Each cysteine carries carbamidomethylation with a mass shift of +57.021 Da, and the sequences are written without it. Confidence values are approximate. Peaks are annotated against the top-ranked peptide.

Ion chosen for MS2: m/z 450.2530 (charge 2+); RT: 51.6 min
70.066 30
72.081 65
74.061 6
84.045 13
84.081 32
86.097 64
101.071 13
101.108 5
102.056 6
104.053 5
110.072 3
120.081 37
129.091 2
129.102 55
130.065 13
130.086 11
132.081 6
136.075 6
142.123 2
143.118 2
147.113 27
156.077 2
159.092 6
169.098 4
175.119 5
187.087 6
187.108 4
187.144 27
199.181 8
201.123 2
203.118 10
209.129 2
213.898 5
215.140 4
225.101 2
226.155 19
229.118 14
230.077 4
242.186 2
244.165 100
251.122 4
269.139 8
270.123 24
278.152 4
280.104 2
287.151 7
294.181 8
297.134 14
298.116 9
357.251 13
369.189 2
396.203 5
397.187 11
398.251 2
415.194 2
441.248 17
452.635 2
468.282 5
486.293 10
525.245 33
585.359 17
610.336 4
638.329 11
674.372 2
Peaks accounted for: imm. P = 70.066 | imm. V = 72.081 | imm. E-H2O = 84.045 | imm. K-NH3 = 84.081 | imm. L/I = 86.097 | a1 = 101.071 | imm. K = 101.108 | imm. E = 102.056 | y1-H2O = 129.102 | y1-NH3 = 130.086 | y1 = 147.113 | imm. W = 159.092 | internal VE-CO = 201.123 | y2-H2O = 226.155 | internal VE = 229.118 | y2 = 244.165 | a2 = 287.151 | b2-H2O = 297.134 | b2-NH3 = 298.116 | y3 = 357.251 | b3-H2O = 396.203 | b3-NH3 = 397.187 | internal WVE = 415.194 | precursor-H2O 2+ = 441.248 | y4-H2O = 468.282 | y4 = 486.293 | b4-H2O = 525.245 | y5 = 585.359 | b5-H2O = 638.329
Matches: {"QWVEIPK": "very strong"}
Monoisotopic mass: 898.4913 Da
Mass error: +0.2 ppm
Bond coverage: 5 of 6
Protein match: Sushi, von Willebrand factor type A, EGF and pentraxin domain-containing protein 1 (DPMN_153624, A0A9D4J685)
Location: 253-259
Precursor neutral mass: 898.491 Da
Order not shown by the fragments: Q1-W2

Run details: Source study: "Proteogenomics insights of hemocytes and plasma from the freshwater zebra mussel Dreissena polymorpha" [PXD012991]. organism=Dreissena polymorpha. The proteins had been digested by trypsin. Mass spectrometer used: Q Exactive.